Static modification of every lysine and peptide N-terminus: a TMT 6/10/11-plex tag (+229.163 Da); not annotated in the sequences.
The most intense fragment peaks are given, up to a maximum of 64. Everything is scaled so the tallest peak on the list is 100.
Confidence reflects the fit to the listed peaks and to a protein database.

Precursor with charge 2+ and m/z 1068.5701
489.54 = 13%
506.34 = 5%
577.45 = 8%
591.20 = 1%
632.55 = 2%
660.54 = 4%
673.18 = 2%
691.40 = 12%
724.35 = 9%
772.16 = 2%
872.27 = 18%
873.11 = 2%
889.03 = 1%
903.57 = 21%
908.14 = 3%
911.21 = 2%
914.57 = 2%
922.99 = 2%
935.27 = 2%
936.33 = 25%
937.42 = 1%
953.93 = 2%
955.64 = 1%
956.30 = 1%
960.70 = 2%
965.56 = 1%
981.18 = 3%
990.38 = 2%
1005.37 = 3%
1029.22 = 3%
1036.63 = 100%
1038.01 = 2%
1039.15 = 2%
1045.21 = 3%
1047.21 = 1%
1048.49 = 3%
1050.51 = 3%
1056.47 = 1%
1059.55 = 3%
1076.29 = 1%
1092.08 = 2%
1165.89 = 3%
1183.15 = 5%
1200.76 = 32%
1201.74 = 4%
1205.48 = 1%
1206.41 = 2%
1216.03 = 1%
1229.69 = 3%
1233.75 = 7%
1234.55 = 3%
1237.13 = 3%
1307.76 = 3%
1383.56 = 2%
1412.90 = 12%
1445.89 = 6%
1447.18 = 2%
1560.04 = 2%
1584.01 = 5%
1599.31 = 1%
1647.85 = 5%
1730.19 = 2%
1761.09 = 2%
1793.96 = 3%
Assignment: IYAM[Oxidation]PDPTVPDSDIK
Probability correct: 0.99
Modified residues: oxidation on M4; Chemical formula: C90[13C]8H156N18[15N]2O30S; Error: +1.4 ppm; Share of listed intensity explained: 36%; Measured neutral mass: 2135.126 Da; Order taken from the database: P5-D6, P7-V9, P10-D11, S12-D13, I14-K15
Interpreted peaks: [(489.54, "y2 +IK"), (691.40, "y4 +SD"), (903.57, "y6 +PD"), (1200.76, "y9 +PTV"), (1412.90, "y11 +PD"), (1793.96, "y14 +YAM[Oxidation]"), (506.34, "b2 +IY"), (577.45, "b3 +A"), (724.35, "b4 +M[Oxidation]"), (1233.75, "b9"), (1445.89, "b11 +PD"), (1647.85, "b13 +SD"), (1059.55, "precursor-18^2"), (1201.74, "y9 isotope")]

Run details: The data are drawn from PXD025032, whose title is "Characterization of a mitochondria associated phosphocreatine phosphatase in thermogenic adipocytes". Species of origin: Mus musculus. The protein sample was treated with trypsin for digestion. Instrument and fragmentation method: Orbitrap Fusion Lumos, CID. Fragment m/z values are accurate only to about 0.5.